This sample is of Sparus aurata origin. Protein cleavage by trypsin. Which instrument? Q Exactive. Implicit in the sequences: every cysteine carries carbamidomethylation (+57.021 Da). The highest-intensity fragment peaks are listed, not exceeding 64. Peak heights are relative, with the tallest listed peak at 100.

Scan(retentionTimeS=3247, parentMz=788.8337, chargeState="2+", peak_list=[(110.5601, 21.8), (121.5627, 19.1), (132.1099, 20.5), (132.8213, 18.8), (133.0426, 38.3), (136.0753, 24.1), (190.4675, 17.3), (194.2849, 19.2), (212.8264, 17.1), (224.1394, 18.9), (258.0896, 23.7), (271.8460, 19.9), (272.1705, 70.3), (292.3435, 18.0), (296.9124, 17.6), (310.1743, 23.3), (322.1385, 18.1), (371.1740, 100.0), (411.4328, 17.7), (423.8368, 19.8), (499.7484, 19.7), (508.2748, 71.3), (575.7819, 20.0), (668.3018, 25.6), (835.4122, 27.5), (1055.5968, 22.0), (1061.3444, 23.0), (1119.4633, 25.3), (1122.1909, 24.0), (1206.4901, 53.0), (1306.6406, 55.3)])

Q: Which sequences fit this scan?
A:
1. CPLSGACYCPTYK | 0.99

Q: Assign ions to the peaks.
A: b3 = 371.1740; y4 = 508.2748; y10 = 1206.4901; a1 = 133.0426; y5 = 668.3018; y9 = 1119.4633; Imm-Y = 136.0753; b2 = 258.0896; y2 = 310.1743